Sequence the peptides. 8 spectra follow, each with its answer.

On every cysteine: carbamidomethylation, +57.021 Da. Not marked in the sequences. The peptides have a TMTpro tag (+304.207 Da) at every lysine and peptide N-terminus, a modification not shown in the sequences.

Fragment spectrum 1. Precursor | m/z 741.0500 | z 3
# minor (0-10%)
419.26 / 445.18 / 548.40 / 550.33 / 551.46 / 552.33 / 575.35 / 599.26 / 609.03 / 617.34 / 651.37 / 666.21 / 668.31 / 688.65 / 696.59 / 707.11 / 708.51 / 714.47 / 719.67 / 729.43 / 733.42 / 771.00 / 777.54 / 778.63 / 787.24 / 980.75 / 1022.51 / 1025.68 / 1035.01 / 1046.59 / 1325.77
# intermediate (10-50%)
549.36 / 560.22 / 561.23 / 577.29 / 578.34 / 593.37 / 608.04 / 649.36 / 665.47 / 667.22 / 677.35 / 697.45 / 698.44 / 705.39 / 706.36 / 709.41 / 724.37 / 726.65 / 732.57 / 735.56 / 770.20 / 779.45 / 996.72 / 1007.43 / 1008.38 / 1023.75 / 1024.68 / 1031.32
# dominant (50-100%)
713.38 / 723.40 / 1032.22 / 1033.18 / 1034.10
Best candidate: NTENEDNKYTAASR (fairly high)
Molecular formula: C80[13C]14H151N23[15N]4O34 | Error: +0.6 ppm | Matched intensity: 13% | Taxon: Homo sapiens | Observed mass: 2220.128 Da | Order not shown by the fragments: T2-E3, N4-E5, N7-K8, Y9-A12, S13-R14
Assigned peaks: y8 2+ 608.04 | b6 1007.43 | b6 isotope 1008.38 | b3 649.36 | y9 2+ 665.47 | b12 2+ 980.75 | b1 419.26 | y11 2+ 787.24 | b8 2+ 777.54 | y6-NH3 651.37

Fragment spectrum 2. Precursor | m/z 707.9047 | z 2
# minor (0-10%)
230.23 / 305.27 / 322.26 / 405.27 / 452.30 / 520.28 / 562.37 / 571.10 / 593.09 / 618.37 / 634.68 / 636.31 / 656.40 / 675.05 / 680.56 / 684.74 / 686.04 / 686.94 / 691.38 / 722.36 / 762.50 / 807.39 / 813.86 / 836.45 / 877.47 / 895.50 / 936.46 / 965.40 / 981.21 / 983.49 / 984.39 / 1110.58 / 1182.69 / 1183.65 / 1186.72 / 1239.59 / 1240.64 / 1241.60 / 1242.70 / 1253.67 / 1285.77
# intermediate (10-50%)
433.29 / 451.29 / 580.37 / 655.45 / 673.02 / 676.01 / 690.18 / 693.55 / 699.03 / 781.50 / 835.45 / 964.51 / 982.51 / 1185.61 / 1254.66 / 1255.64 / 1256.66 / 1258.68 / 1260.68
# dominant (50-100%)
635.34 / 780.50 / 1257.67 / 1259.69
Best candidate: QSDSLEK (high)
Molecular formula: C48[13C]14H105N11[15N]4O21 | Error: -0.9 ppm | Matched intensity: 47% | Taxon: Homo sapiens | Observed mass: 1413.795 Da | Order not shown by the fragments: none
Assigned peaks: y4 780.50 | b3 635.34 | p-H2O 2+ 699.03 | b6 964.51 | y6 982.51 | y1 451.29 | b1 433.29 | b5 835.45 | y2 580.37 | y3 693.55 | y4 isotope 781.50 | y5 895.50 | b3 isotope 636.31 | b6 isotope 965.40 | b4 722.36 | y6 isotope 983.49 | b2 520.28 | a1 405.27 | b5 isotope 836.45 | y4-H2O 762.50 | a6 936.46 | y1 isotope 452.30 | b3-NH3 618.37 | y5-H2O 877.47 | y2-H2O 562.37

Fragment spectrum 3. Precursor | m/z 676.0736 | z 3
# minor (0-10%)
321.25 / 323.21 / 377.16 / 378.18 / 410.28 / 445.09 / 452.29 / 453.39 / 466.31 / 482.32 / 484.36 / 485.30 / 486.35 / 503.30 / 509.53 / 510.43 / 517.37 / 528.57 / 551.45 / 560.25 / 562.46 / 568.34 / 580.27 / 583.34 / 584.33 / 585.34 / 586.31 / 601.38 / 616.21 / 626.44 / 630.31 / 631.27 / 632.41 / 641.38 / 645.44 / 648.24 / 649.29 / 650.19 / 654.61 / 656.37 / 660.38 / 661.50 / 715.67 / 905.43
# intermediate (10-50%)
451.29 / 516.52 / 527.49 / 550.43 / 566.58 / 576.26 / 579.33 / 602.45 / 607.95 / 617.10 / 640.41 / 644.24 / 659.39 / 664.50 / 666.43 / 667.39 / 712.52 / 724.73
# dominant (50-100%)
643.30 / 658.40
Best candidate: VTELSALLTQSQK (fairly high)
Molecular formula: C77[13C]14H158N18[15N]4O28 | Error: +1.1 ppm | Matched intensity: 19% | Taxon: Homo sapiens | Observed mass: 2025.199 Da | Order not shown by the fragments: V1-L4, S5-A6
Assigned peaks: y1 451.29 | b11 2+ 724.73 | b9 2+ 617.10 | b8 2+ 566.58 | y2 579.33 | y9 2+ 640.41 | y3 666.43 | b9-H2O 2+ 607.95 | y1 isotope 452.29 | b6 905.43

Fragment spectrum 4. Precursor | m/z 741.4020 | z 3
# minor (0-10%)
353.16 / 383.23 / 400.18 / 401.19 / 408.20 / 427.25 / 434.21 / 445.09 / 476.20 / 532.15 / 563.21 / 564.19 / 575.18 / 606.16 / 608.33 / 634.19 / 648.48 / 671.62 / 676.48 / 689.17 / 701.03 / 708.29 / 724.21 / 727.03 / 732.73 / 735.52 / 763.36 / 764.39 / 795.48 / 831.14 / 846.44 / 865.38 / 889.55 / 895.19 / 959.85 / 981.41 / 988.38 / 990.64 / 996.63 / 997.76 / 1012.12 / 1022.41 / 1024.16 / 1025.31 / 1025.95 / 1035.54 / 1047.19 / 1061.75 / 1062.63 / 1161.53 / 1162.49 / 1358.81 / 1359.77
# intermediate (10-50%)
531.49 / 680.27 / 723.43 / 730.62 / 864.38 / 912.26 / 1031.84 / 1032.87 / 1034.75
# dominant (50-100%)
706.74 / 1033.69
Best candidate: EEAETPAEATGKPQR (high)
Molecular formula: C82[13C]14H158N22[15N]4O33 | Error: +0.3 ppm | Matched intensity: 28% | Taxon: Homo sapiens | Observed mass: 2221.184 Da | Order not shown by the fragments: A3-E4, P6-E8, G11-K12, P13-R15
Assigned peaks: y7 2+ 531.49 | b12 2+ 912.26 | y10 2+ 680.27 | y11 2+ 730.62 | b5 864.38 | b4 763.36 | y14 2+ 895.19 | y3 400.18 | b5 isotope 865.38 | b2 563.21 | b8 1161.53 | y5 889.55 | b5-H2O 846.44 | y7 1061.75 | b8 isotope 1162.49 | b4 isotope 764.39 | y10 1358.81 | b1 434.21 | y10 isotope 1359.77 | y6 990.64 | b2 isotope 564.19 | y7 isotope 1062.63 | y3 isotope 401.19

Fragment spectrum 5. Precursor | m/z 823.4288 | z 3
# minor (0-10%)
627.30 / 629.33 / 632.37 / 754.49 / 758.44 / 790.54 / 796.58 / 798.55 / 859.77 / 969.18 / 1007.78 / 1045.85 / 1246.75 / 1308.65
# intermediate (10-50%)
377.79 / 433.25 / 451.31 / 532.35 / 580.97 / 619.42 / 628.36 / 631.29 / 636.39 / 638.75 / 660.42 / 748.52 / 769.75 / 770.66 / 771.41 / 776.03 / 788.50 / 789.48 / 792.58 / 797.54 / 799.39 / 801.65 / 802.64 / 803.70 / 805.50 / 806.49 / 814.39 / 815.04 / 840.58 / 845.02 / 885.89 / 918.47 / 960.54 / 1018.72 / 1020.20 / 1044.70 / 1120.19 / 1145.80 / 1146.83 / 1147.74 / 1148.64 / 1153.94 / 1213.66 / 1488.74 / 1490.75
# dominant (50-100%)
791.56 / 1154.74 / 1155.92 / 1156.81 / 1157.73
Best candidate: QVQEENFEYQDFKR (high)
Molecular formula: C98[13C]14H168N24[15N]4O34 | Error: +0.7 ppm | Matched intensity: 22% | Taxon: Homo sapiens | Observed mass: 2467.265 Da | Order not shown by the fragments: N6-E8, Y9-D11, F12-K13
Assigned peaks: b10-H2O 2+ 791.56 | y13 2+ 1018.72 | b13 2+ 1147.74 | b1 433.25 | y6 2+ 580.97 | b4 789.48 | y9 2+ 776.03 | y3 2+ 377.79 | b2 532.35 | b5 918.47 | y10 2+ 840.58 | b3 660.42 | y12 2+ 969.18 | b8 1308.65 | y3 754.49 | b4 isotope 790.54

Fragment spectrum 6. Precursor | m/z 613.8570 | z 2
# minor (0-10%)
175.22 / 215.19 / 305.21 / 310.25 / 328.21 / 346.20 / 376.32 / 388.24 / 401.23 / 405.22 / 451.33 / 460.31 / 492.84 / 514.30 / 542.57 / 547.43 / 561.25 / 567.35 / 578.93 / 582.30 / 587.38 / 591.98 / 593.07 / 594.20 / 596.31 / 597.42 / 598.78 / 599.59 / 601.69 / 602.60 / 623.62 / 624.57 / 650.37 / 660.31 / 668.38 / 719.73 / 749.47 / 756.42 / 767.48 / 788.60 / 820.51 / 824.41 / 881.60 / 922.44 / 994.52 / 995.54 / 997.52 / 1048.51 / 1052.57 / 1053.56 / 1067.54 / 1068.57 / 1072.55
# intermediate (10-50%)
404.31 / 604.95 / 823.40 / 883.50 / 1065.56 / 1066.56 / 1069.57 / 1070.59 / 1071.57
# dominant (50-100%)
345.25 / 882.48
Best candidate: VYTVDLGR (high)
Molecular formula: C49[13C]7H92N12[15N]2O16 | Error: +0.3 ppm | Matched intensity: 57% | Taxon: Homo sapiens | Observed mass: 1225.699 Da | Order not shown by the fragments: none
Assigned peaks: b5 882.48 | y3 345.25 | y7 823.40 | b1 404.31 | b5 isotope 883.50 | p-H2O 2+ 604.95 | b3 668.38 | b2 567.35 | b6 995.54 | a1 376.32 | b7 1052.57 | b4 767.48 | y7 isotope 824.41 | y3-NH3 328.21 | y6 660.31 | y4 460.31 | b7 isotope 1053.56 | b4-H2O 749.47 | y2-NH3 215.19 | b3-H2O 650.37 | b1 isotope 405.22

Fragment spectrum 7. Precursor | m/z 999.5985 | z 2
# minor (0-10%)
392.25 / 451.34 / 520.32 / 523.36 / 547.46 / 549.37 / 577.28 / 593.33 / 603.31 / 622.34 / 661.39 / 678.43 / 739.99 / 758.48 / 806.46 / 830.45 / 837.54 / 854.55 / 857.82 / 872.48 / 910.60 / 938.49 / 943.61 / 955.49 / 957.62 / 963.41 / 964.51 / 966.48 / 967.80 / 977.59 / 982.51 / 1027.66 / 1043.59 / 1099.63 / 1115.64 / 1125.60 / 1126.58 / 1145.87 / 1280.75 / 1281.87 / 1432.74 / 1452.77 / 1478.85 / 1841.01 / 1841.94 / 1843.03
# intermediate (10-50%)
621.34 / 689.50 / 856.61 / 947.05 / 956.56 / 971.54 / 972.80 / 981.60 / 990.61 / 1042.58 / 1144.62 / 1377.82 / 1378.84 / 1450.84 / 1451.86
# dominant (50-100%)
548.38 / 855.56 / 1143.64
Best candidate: SQTPPGVATPPIPK (high)
Molecular formula: C79[13C]14H154N18[15N]4O25 | Error: +0.9 ppm | Matched intensity: 83% | Taxon: Homo sapiens | Observed mass: 1997.182 Da | Order not shown by the fragments: P5-G6
Assigned peaks: y5 855.56 | b9 1143.64 | y2 548.38 | b12 1450.84 | y11 1377.82 | b3 621.34 | b7 971.54 | y5 isotope 856.61 | b9 isotope 1144.62 | b8 1042.58 | b12 isotope 1451.86 | y6 956.56 | y11 2+ 689.50 | y11 isotope 1378.84 | p-H2O 2+ 990.61 | b9-H2O 1125.60 | y7 1027.66 | y2 isotope 549.37 | b2 520.32 | b8 isotope 1043.59 | y1 451.34 | y4 758.48 | b3 isotope 622.34 | a3 593.33 | b3-H2O 603.31 | b12-H2O 1432.74 | b6-H2O 854.55 | b6 872.48 | a9 1115.64 | y5-H2O 837.54 | y6 isotope 957.62 | y3 661.39 | a7 943.61 | y10 1280.75 | y12 1478.85 | b1 392.25 | y12 2+ 739.99

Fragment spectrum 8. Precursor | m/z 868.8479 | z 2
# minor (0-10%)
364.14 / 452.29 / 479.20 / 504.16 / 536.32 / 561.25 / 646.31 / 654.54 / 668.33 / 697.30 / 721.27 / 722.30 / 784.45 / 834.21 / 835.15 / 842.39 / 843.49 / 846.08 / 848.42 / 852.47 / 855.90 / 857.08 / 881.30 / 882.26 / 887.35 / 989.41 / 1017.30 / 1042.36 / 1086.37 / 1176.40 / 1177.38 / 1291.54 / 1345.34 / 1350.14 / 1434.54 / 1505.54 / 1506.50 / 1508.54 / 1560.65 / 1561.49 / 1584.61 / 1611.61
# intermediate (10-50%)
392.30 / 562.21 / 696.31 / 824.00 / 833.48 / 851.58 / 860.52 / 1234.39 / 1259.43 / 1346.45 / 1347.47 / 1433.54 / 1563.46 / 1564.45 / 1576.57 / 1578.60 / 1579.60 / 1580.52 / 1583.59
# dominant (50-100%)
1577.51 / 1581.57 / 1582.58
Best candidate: SSGCCCCGGGSQR (fairly high)
Molecular formula: C56[13C]7H106N22[15N]2O25S4 | Error: -0.4 ppm | Matched intensity: 11% | Taxon: Homo sapiens | Observed mass: 1735.681 Da | Order not shown by the fragments: G9-R13
Assigned peaks: b4 696.31 | b1 392.30 | b2 479.20 | y6 561.25 | b7 1176.40 | y5 504.16 | y7 721.27 | b4 isotope 697.30 | y8 881.30 | b3 536.32 | y12 1345.34 | a4 668.33 | a1 364.14

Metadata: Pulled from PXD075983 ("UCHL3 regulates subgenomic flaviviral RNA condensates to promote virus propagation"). Sampled organism(s): Homo sapiens. The study asks which host proteins associate with Zika virus subgenomic flaviviral RNA (sfRNA) during infection. HEK293 cells expressing a BoxB-tagged sfRNA or a control RNA motif together with the BASU biotin ligase were infected with Zika virus or mock-infected, and biotinylated proteins were captured on streptavidin and quantified by isobaric-labelled LC-MS/MS. Recorded for this sample: strain: HEK293; material: streptavidin pulldown of cell lysate; extract: biotinylated proteins (BASU proximity labelling, streptavidin enrichment); mixed conditions: ZIKV sfRNA-BoxB or control RNA motif, Zika virus or mock infection. enzyme=trypsin. Setup: Q Exactive HF, CID. Fragment masses are of low resolution, good to about 0.5 m/z.